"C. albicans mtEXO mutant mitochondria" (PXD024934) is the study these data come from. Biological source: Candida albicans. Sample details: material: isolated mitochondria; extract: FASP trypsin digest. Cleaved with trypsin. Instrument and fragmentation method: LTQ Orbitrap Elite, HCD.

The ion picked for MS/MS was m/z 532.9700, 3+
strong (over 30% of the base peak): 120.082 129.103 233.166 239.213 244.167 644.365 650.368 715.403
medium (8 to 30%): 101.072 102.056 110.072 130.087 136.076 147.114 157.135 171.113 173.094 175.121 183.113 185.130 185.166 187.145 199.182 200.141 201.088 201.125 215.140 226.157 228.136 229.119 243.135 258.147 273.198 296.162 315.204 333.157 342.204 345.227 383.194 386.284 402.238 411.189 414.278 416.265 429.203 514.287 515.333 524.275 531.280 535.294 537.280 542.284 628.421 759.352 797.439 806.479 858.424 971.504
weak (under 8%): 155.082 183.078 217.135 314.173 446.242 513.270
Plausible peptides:
#1 EAIDLLNLAIESAPK: confident, 99%
Elemental formula: C71H121N17O24 | Monoisotopic mass: 1595.8770 Da | Backbone bonds with an ion: 11 of 14 | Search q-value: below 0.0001 | Precursor neutral mass: 1595.888 Da | Order not shown by the fragments: E1-A2, L6-L8
Explained peaks: 102.056 a1 | 129.103 y1-18 | 130.087 y1-17 | 147.114 y1 | 173.094 a2 | 183.078 b2-18 | 201.088 b2 | 226.157 y2-18 | 244.167 y2 | 296.162 b3-18 | 314.173 b3 | 315.204 y3 | 342.204 int(IDL) | 402.238 y4 | 411.189 b4-18 | 429.203 b4 | 513.270 y5-18 | 514.287 a5 | 524.275 b5-18 | 531.280 y5 | 542.284 b5 | 644.365 y6 | 715.403 y7